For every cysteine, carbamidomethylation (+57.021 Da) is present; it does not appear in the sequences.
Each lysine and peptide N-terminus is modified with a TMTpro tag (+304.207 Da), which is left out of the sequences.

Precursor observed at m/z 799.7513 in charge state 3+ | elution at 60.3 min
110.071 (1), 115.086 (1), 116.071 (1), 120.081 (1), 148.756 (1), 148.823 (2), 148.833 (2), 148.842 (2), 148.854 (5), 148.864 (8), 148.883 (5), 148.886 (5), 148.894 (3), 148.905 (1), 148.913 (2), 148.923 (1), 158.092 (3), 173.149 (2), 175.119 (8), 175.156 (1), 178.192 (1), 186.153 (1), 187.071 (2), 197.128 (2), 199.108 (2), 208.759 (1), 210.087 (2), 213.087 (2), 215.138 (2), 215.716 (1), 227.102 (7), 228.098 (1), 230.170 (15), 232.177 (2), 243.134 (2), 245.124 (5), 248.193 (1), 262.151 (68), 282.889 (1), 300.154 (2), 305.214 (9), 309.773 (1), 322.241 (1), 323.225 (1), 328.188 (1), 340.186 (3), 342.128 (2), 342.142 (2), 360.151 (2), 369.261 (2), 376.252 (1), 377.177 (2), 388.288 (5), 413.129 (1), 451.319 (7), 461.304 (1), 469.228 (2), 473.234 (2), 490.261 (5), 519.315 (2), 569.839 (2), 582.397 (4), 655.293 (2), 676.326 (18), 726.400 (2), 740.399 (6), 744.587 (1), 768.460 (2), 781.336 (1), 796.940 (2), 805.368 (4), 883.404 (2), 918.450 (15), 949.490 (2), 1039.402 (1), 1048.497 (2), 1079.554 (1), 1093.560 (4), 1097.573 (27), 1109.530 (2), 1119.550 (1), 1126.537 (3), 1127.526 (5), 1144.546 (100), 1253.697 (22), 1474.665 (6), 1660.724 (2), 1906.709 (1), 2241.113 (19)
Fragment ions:
y1 175.12
y2 262.15
y3 377.18
y4 490.26
y6 676.33
y7 805.37
y8 918.45
y10 1144.55
y14 1474.67
y16 1660.72
b1(2+) 369.26
b5(2+) 519.32
b6(2+) 569.84
b7 1253.70
b9(2+) 740.40
b10(2+) 796.94
y1-NH3 158.09
y2-NH3 245.12
y3-NH3 360.15
y4-NH3 473.23
y10-H2O 1126.54
y10-NH3 1127.53
int GE 187.07
int PE-CO 199.11
int DP 213.09
int EL-CO 215.14
int PE 227.10
int EL 243.13
int LEG 300.15
int PEL 340.19
int DPE 342.13
int PELE 469.23
int PELEGE 655.29
intact tag 305.21
Call: KGEGGTDPELEGELDSR [0.99]
Monoisotopic mass: 2396.2316 Da; Backbone bonds with an ion: 12 of 16; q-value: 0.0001; Protein's organism: Mus musculus; Order not shown by the fragments: G2-E3, P8-E9, G12-E13

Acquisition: Material from Mus musculus was analysed. The sample: material: chondrocytes; extract: total protein (unenriched); fraction: 04. Digestion was done with trypsin. Instrument | Orbitrap Fusion Lumos.